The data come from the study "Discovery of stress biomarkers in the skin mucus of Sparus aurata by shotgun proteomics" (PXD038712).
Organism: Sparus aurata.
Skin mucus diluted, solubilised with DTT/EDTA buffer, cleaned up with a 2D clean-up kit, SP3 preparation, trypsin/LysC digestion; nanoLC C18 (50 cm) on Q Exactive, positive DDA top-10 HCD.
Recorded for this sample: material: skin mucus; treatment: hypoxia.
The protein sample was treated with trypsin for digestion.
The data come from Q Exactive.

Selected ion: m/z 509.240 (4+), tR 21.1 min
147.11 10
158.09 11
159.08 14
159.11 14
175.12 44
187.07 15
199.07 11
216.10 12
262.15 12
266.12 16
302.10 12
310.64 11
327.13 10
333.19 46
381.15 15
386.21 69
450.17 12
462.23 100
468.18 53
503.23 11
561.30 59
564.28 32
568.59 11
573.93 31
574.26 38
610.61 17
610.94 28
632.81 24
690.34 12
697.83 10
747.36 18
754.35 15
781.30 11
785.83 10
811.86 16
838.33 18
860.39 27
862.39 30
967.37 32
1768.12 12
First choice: VSQPDNEHGAVENRDPNR, high
Mods: none; Molecular formula: C81H128N30O32; Intensity explained: 39%; Bond coverage: 7 of 17; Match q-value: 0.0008; From protein: LSM14A mRNA processing body assembly factor b (LSM14A, A0A671XC18); Order taken from the database: V1-Q3, N6-E7, G9-D15, P16-N17
Fragment matches:
m/z 158.09: y1-NH3
m/z 159.11: a2
m/z 175.12: y1
m/z 266.12: int HGA
m/z 327.13: int PDN
m/z 381.15: int NEH
m/z 386.21: y3
m/z 503.23: y13+++
m/z 564.28: y10++
m/z 573.93: y15+++
m/z 574.26: y15+++ isotope
m/z 632.81: y11++
m/z 754.35: y13++
m/z 811.86: y14++
m/z 860.39: y15++